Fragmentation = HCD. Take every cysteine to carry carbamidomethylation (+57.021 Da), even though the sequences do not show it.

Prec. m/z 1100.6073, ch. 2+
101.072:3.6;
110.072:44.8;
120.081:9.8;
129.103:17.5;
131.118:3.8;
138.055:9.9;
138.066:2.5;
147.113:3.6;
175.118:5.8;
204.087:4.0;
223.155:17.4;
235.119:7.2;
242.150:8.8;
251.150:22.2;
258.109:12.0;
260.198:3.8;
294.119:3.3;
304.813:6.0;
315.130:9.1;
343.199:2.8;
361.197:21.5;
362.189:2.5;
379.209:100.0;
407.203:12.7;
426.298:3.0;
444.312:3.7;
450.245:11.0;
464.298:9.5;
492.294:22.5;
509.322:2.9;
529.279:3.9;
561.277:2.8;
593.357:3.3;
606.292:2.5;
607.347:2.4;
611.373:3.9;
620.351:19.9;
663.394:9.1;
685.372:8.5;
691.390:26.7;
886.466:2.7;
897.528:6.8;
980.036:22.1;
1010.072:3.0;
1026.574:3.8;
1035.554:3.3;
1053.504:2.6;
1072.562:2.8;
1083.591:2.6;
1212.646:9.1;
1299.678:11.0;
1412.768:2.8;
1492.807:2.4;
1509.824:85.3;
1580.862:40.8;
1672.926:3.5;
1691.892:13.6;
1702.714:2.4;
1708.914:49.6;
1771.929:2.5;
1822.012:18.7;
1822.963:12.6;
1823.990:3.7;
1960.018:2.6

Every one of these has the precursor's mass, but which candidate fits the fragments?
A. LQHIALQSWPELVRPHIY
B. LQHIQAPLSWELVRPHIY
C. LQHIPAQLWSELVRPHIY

B.

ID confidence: near certain
Annotation:
529.279	y4
685.372	y5
897.528	y7
1026.574	y8
1212.646	y9
1299.678	y10
1412.768	y11
1509.824	y12
1580.862	y13
1708.914	y14
1822.012	y15
980.036	y16(2+)
242.150	b2
379.209	b3
492.294	b4
620.351	b5
691.390	b6
1010.072	b17(2+)
1492.807	y12-NH3
1691.892	y14-NH3
1035.554	y17-NH3(2+)
361.197	b3-H2O
464.298	a4
663.394	a6
223.155	internal HI-CO
235.119	internal PH
251.150	internal HI
450.245	internal HIQA
101.072	immonium Q
110.072	immonium H